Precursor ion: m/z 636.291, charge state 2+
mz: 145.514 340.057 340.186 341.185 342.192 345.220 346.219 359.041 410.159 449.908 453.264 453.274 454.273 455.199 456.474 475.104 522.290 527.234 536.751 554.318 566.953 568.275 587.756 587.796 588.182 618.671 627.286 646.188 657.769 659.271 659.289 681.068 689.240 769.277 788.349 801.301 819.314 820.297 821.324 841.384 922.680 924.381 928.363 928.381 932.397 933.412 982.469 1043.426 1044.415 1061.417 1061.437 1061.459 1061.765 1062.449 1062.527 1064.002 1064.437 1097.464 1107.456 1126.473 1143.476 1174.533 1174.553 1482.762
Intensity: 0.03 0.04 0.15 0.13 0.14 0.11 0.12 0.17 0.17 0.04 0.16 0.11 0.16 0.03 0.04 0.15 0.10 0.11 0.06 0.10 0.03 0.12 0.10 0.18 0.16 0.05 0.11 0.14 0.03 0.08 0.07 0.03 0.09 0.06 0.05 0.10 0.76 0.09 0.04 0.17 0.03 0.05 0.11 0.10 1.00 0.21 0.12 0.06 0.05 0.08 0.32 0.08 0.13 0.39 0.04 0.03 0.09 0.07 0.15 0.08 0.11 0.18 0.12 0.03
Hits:
  PLELC(+57.02)Y(+79.97)APTK (confidence 0.99)
Modified residues: carbamidomethylation on C5 and phosphorylation on Y6 | Formula: C54H87N12O19PS | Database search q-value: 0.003 | Organism: Homo sapiens | Measured neutral mass: 1270.567 Da | Order not shown by the fragments: Y6-A7, P8-K10
Peak assignments:
y3 345.220
y5 659.271
y6 819.314
y6²⁺ 410.159
y7 932.397
y8 1061.437
y9 1174.533
y9²⁺ 587.756
b3 340.186
b4 453.274
y6-H2O 801.301
y8-H2O 1043.426
y8-NH3 1044.415
b9-H2O 1107.456
precursor-H2O²⁺ 627.286
internal C(+57.02)Y(+79.97)A 475.104
y8 13C 1062.449

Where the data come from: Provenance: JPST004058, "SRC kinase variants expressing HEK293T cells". Sample origin: Homo sapiens. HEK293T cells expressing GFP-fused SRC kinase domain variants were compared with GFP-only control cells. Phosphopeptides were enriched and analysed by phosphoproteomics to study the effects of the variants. Sample details: strain: HEK293T; material: cell lysate; extract: TiO2 phosphopeptide enrichment. Proteolysis was carried out with trypsin.